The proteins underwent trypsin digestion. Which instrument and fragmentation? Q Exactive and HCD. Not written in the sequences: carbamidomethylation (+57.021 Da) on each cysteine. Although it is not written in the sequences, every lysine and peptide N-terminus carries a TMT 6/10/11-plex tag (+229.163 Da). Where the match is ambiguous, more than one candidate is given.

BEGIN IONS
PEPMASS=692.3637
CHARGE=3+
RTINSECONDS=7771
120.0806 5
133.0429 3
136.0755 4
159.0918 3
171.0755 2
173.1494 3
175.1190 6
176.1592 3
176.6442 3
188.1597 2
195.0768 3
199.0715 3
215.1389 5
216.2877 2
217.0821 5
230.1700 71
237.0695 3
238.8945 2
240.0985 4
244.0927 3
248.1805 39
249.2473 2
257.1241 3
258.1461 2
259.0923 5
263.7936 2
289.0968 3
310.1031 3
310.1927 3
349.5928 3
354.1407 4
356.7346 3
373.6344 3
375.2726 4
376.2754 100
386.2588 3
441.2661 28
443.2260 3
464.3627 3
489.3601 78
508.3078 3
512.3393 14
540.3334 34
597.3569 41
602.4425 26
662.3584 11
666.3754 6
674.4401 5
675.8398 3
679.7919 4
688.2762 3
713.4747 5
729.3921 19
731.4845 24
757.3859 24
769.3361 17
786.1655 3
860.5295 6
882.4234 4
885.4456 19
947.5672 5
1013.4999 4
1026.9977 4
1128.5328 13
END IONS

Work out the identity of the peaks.
376.28 [y1 +K] | 489.36 [y2 +L] | 602.44 [y3 +L] | 731.48 [y4 +E] | 860.53 [y5 +E] | 947.57 [y6 +S] | 441.27 [b2 +PN] | 540.33 [b3 +V] | 597.36 [b4 +G] | 757.39 [b5 +C] | 885.45 [b6 +Q] | 1013.50 [b7 +Q] | 1128.53 [b8 +D] | 713.47 [y4-H2O] | 512.34 [a3] | 729.39 [a5] | 199.07 [internal SE-H2O] | 217.08 [internal SE] | 244.09 [internal QD] | 257.12 [internal QQ] | 259.09 [internal EE] | 289.10 [internal CQ] | 133.04 [C(cam) immonium] | 230.17 [whole tag]

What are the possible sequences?
PNVGCQQDSEELLK
ID confidence: 99%

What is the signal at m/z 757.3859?
Ion b5 is the peak at m/z 757.3859: the first 5 residues (PNVGC), charge 1+.